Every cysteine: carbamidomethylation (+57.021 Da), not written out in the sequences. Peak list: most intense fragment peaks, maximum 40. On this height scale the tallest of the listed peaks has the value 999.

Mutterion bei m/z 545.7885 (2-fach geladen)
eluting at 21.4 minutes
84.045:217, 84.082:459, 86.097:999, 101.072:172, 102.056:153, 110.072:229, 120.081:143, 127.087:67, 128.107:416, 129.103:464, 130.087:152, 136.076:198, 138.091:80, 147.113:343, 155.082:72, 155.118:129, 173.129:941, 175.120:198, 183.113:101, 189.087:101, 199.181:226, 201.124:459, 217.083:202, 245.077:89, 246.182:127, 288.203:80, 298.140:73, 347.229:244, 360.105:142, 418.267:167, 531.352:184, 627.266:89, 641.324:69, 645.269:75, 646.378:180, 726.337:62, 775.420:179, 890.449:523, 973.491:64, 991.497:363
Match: VTDEDLATVK
Match probability: 99%
PTMs: none
Theoretical neutral mass: 1089.5554 Da
Explained intensity: 76%
Cleavages seen: 9 of 9
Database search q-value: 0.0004
Residues the ladder does not order: none
Annotation:
- y1, 147.11
- y2, 246.18
- y3, 347.23
- y4, 418.27
- y5, 531.35
- y6, 646.38
- y7, 775.42
- y8, 890.45
- y9, 991.50
- b2, 201.12
- y1-H2O, 129.10
- y1-NH3, 130.09
- y9-H2O, 973.49
- b2-H2O, 183.11
- b3-H2O, 298.14
- b7-H2O, 726.34
- a2, 173.13
- int TD-CO, 189.09
- int TD, 217.08
- int DE, 245.08
- int DED, 360.11
- E-H2O immonium, 84.05
- K-NH3 immonium, 84.08
- L/I immonium, 86.10
- E immonium, 102.06

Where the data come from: Protease: trypsin. Data acquired on Q Exactive HF.